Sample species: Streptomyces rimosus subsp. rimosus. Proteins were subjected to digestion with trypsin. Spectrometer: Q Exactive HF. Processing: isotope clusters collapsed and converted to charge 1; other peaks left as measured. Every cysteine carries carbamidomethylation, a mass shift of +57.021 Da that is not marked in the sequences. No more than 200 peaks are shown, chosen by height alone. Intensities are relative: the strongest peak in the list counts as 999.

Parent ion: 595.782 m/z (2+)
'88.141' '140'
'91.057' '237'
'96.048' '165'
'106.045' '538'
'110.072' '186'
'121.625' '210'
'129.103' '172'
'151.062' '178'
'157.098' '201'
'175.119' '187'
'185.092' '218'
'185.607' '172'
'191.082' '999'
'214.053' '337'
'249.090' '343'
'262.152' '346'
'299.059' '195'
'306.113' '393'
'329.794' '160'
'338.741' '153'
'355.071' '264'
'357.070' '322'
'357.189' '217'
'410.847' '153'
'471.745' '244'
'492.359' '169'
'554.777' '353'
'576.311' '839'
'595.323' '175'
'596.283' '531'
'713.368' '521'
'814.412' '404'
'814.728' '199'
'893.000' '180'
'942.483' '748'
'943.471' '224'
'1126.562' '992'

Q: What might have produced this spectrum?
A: {"TM(ox)GATHTVNSR": "99%"}

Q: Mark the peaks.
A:
576.311 → y(5)
942.483 → y(9)
713.368 → y(6)
814.412 → y(7)
306.113 → b(3)
262.152 → y(2)
249.090 → b(2)
471.745 → y(9)^2
185.092 → b(2)-CH4SO
357.189 → y(6)^2
175.119 → y(1)
110.072 → H immonium

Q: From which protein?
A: S-(Hydroxymethyl)mycothiol dehydrogenase (SRIMR7_27450, A0ABY3Z6Y7), residues 222 to 232.

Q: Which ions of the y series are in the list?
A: y1, y2, y5, y6, y7 and y9.

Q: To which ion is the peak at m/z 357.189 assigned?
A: That peak, m/z 357.189, is y(6)^2: the last 6 residues (HTVNSR), charge 2+.

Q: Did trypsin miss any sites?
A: No missed sites.